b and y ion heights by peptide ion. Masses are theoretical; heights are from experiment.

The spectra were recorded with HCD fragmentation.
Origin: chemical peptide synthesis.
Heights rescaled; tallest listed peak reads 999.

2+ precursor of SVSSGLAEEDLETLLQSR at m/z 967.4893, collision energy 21
MZ:175.119; rel:270; annotation:y1 / MZ:187.108; rel:78; annotation:b2 / MZ:262.151; rel:497; annotation:y2 / MZ:390.210; rel:736; annotation:y3 / MZ:503.294; rel:809; annotation:y4 / MZ:531.277; rel:313; annotation:b6 / MZ:602.314; rel:239; annotation:b7 / MZ:616.378; rel:353; annotation:y5
MZ:717.425; rel:585; annotation:y6 / MZ:731.357; rel:286; annotation:b8 / MZ:830.923; rel:225; annotation:y15²⁺ / MZ:846.468; rel:510; annotation:y7 / MZ:860.400; rel:189; annotation:b9 / MZ:874.439; rel:999; annotation:y16²⁺ / MZ:975.427; rel:194; annotation:b10 / MZ:1074.579; rel:605; annotation:y9
MZ:1088.511; rel:166; annotation:b11 / MZ:1203.622; rel:622; annotation:y10 / MZ:1217.553; rel:163; annotation:b12 / MZ:1332.664; rel:646; annotation:y11 / MZ:1403.701; rel:943; annotation:y12 / MZ:1544.769; rel:134; annotation:b15

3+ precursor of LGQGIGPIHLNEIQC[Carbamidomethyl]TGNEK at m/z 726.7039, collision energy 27
MZ:147.113; rel:34; annotation:y1 / MZ:171.113; rel:118; annotation:b2 / MZ:276.155; rel:22; annotation:y2 / MZ:299.171; rel:176; annotation:b3 / MZ:356.193; rel:178; annotation:b4 / MZ:390.198; rel:15; annotation:y3 / MZ:418.682; rel:33; annotation:y7²⁺ / MZ:447.220; rel:64; annotation:y4
MZ:469.277; rel:79; annotation:b5 / MZ:475.224; rel:25; annotation:y8²⁺ / MZ:526.298; rel:19; annotation:b6 / MZ:548.267; rel:49; annotation:y5 / MZ:615.336; rel:41; annotation:b12²⁺ / MZ:708.298; rel:162; annotation:y6 / MZ:721.838; rel:155; annotation:y12²⁺ / MZ:735.907; rel:17; annotation:b14²⁺
MZ:778.380; rel:23; annotation:y13²⁺ / MZ:826.907; rel:169; annotation:y14²⁺ / MZ:836.357; rel:178; annotation:y7 / MZ:855.417; rel:999; annotation:y15²⁺ / MZ:911.959; rel:203; annotation:y16²⁺ / MZ:940.470; rel:715; annotation:y17²⁺ / MZ:949.441; rel:55; annotation:y8 / MZ:1004.499; rel:28; annotation:y18²⁺
MZ:1016.499; rel:33; annotation:b19²⁺ / MZ:1033.010; rel:262; annotation:y19²⁺ / MZ:1078.483; rel:29; annotation:y9 / MZ:1192.526; rel:82; annotation:y10 / MZ:1229.664; rel:21; annotation:b12 / MZ:1305.610; rel:43; annotation:y11 / MZ:1442.669; rel:18; annotation:y12

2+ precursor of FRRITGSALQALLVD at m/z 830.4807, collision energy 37
MZ:233.113; rel:111; annotation:y2 / MZ:445.254; rel:64; annotation:b8²⁺ / MZ:501.796; rel:126; annotation:b9²⁺ / MZ:565.825; rel:848; annotation:b10²⁺ / MZ:601.344; rel:994; annotation:b11²⁺ / MZ:657.886; rel:999; annotation:b12²⁺ / MZ:658.377; rel:397; annotation:y6 / MZ:714.428; rel:515; annotation:b13²⁺
MZ:763.962; rel:165; annotation:b14²⁺

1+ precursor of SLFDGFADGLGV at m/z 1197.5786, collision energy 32
MZ:175.108; rel:147; annotation:y2 / MZ:201.123; rel:999; annotation:b2 / MZ:288.192; rel:149; annotation:y3 / MZ:348.192; rel:324; annotation:b3 / MZ:463.219; rel:464; annotation:b4 / MZ:520.240; rel:751; annotation:b5 / MZ:531.277; rel:482; annotation:y6 / MZ:667.309; rel:407; annotation:b6
MZ:735.367; rel:266; annotation:y8 / MZ:738.346; rel:363; annotation:b7 / MZ:853.373; rel:222; annotation:b8 / MZ:910.394; rel:253; annotation:b9

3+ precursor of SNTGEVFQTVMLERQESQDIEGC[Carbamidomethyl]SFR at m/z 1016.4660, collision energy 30
MZ:175.119; rel:57; annotation:y1 / MZ:202.082; rel:266; annotation:b2 / MZ:303.130; rel:120; annotation:b3 / MZ:360.151; rel:40; annotation:b4 / MZ:409.219; rel:13; annotation:y3 / MZ:489.194; rel:134; annotation:b5 / MZ:569.250; rel:8; annotation:y4 / MZ:588.262; rel:69; annotation:b6
MZ:626.271; rel:185; annotation:y5 / MZ:735.331; rel:9; annotation:b7 / MZ:755.314; rel:90; annotation:y6 / MZ:806.363; rel:161; annotation:y13²⁺ / MZ:863.389; rel:12; annotation:b8 / MZ:868.398; rel:221; annotation:y7 / MZ:870.884; rel:125; annotation:y14²⁺ / MZ:927.426; rel:151; annotation:y15²⁺
MZ:983.425; rel:50; annotation:y8 / MZ:992.946; rel:352; annotation:y16²⁺ / MZ:1042.480; rel:227; annotation:y17²⁺ / MZ:1093.004; rel:398; annotation:y18²⁺ / MZ:1111.484; rel:35; annotation:y9 / MZ:1157.034; rel:410; annotation:y19²⁺ / MZ:1198.516; rel:84; annotation:y10 / MZ:1230.568; rel:999; annotation:y20²⁺
MZ:1280.102; rel:428; annotation:y21²⁺ / MZ:1327.558; rel:25; annotation:y11 / MZ:1344.623; rel:118; annotation:y22²⁺ / MZ:1373.134; rel:236; annotation:y23²⁺ / MZ:1423.658; rel:110; annotation:y24²⁺

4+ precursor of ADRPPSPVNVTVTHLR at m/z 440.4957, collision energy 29
MZ:172.090; rel:15; annotation:b3²⁺ / MZ:175.119; rel:122; annotation:y1 / MZ:187.071; rel:61; annotation:b2 / MZ:213.135; rel:52; annotation:y3²⁺ / MZ:220.616; rel:16; annotation:b4²⁺ / MZ:263.658; rel:108; annotation:y4²⁺ / MZ:269.143; rel:101; annotation:b5²⁺ / MZ:288.203; rel:100; annotation:y2
MZ:312.659; rel:209; annotation:b6²⁺ / MZ:313.193; rel:63; annotation:y5²⁺ / MZ:343.172; rel:202; annotation:b3 / MZ:361.185; rel:374; annotation:b7²⁺ / MZ:363.716; rel:205; annotation:y6²⁺ / MZ:379.224; rel:456; annotation:y10³⁺ / MZ:408.235; rel:30; annotation:y11³⁺ / MZ:410.719; rel:76; annotation:b8²⁺
MZ:413.251; rel:139; annotation:y7²⁺ / MZ:425.262; rel:226; annotation:y3 / MZ:440.225; rel:656; annotation:b4 / MZ:440.586; rel:85; annotation:y12³⁺ / MZ:467.741; rel:36; annotation:b9²⁺ / MZ:470.272; rel:354; annotation:y8²⁺ / MZ:517.275; rel:13; annotation:b10²⁺ / MZ:519.806; rel:193; annotation:y9²⁺
MZ:524.970; rel:18; annotation:y14³⁺ / MZ:526.310; rel:629; annotation:y4 / MZ:537.278; rel:9; annotation:b5 / MZ:563.313; rel:43; annotation:y15³⁺ / MZ:568.333; rel:323; annotation:y10²⁺ / MZ:611.849; rel:60; annotation:y11²⁺ / MZ:624.310; rel:790; annotation:b6 / MZ:660.375; rel:10; annotation:y12²⁺
MZ:708.902; rel:10; annotation:y13²⁺ / MZ:726.426; rel:999; annotation:y6 / MZ:820.431; rel:52; annotation:b8 / MZ:825.494; rel:156; annotation:y7 / MZ:934.474; rel:31; annotation:b9 / MZ:939.537; rel:284; annotation:y8 / MZ:1038.605; rel:39; annotation:y9

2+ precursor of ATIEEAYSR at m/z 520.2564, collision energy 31
MZ:173.092; rel:180; annotation:b2 / MZ:175.119; rel:46; annotation:y1 / MZ:248.629; rel:3; annotation:y4²⁺ / MZ:262.151; rel:72; annotation:y2 / MZ:286.176; rel:15; annotation:b3 / MZ:377.672; rel:6; annotation:y6²⁺ / MZ:415.219; rel:25; annotation:b4 / MZ:425.214; rel:144; annotation:y3
MZ:434.214; rel:45; annotation:y7²⁺ / MZ:484.738; rel:6; annotation:y8²⁺ / MZ:496.251; rel:297; annotation:y4 / MZ:544.261; rel:6; annotation:b5 / MZ:625.294; rel:644; annotation:y5 / MZ:754.337; rel:999; annotation:y6 / MZ:867.421; rel:405; annotation:y7 / MZ:968.468; rel:24; annotation:y8

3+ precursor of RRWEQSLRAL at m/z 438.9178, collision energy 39
MZ:132.102; rel:406; annotation:y1 / MZ:157.108; rel:274; annotation:b2²⁺ / MZ:203.139; rel:173; annotation:y2 / MZ:250.148; rel:45; annotation:b3²⁺ / MZ:313.210; rel:141; annotation:b2 / MZ:314.669; rel:388; annotation:b4²⁺ / MZ:359.240; rel:392; annotation:y3 / MZ:378.699; rel:214; annotation:b5²⁺
MZ:422.215; rel:738; annotation:b6²⁺ / MZ:472.324; rel:434; annotation:y4 / MZ:478.757; rel:336; annotation:b7²⁺ / MZ:559.356; rel:999; annotation:y5 / MZ:579.823; rel:78; annotation:y9²⁺ / MZ:628.331; rel:334; annotation:b4 / MZ:687.415; rel:460; annotation:y6 / MZ:756.390; rel:32; annotation:b5
MZ:816.457; rel:132; annotation:y7 / MZ:956.506; rel:65; annotation:b7 / MZ:1002.537; rel:122; annotation:y8

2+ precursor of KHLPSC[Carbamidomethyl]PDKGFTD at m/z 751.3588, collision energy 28
MZ:235.092; rel:89; annotation:y2 / MZ:266.161; rel:280; annotation:b2 / MZ:379.245; rel:865; annotation:b3 / MZ:382.161; rel:18; annotation:y3 / MZ:439.182; rel:25; annotation:y4 / MZ:532.271; rel:36; annotation:b9²⁺ / MZ:560.782; rel:64; annotation:b10²⁺ / MZ:562.240; rel:30; annotation:y10²⁺
MZ:563.330; rel:22; annotation:b5 / MZ:567.277; rel:140; annotation:y5 / MZ:618.782; rel:78; annotation:y11²⁺ / MZ:634.316; rel:319; annotation:b11²⁺ / MZ:682.304; rel:15; annotation:y6 / MZ:684.840; rel:300; annotation:b12²⁺ / MZ:687.311; rel:539; annotation:y12²⁺ / MZ:723.361; rel:131; annotation:b6
MZ:779.357; rel:201; annotation:y7 / MZ:935.440; rel:93; annotation:b8 / MZ:939.388; rel:44; annotation:y8 / MZ:1026.420; rel:47; annotation:y9 / MZ:1063.535; rel:64; annotation:b9 / MZ:1123.472; rel:999; annotation:y10 / MZ:1236.557; rel:285; annotation:y11 / MZ:1267.625; rel:21; annotation:b11